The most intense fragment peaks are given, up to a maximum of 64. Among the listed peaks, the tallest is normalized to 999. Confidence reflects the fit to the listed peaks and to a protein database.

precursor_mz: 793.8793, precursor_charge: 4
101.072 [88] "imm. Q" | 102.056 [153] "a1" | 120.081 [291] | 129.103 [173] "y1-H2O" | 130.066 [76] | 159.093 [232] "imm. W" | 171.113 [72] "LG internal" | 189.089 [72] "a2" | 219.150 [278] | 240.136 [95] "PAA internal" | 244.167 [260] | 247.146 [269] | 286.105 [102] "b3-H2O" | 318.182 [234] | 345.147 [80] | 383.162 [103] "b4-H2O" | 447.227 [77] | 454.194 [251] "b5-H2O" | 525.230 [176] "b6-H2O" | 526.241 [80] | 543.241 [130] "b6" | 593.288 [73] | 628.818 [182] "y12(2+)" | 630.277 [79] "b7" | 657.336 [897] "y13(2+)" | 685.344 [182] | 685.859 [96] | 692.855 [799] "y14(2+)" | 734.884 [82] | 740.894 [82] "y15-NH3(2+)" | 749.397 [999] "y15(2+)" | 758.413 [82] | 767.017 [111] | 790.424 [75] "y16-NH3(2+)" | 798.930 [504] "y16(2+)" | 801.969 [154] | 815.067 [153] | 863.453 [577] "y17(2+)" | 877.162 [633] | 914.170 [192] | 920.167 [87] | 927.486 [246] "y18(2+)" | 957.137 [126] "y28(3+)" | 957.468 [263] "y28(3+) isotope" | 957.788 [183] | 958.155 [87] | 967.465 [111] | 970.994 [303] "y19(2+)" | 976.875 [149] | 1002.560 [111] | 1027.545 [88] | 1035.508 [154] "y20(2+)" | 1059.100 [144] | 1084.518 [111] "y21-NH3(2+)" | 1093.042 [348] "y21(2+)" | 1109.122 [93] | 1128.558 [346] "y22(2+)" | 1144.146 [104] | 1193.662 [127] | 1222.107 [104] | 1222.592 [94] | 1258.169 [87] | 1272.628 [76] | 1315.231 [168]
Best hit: ESSPAASTWADESQEVLAGTGERELGGN[Ammonia-loss]GRK
Estimated confidence: 0.30

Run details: The biological source of the sample is Acididesulfobacillus acetoxydans. Sample conditions: strain: DSM 29876; material: cells; medium: anoxic basal medium with glycerol and yeast extract; time: mid-exponential phase; treatment: sulfate as electron acceptor (20 mM sulfate). Protease: trypsin. Instrument used: Orbitrap Exploris 480. Fragmentation used: HCD.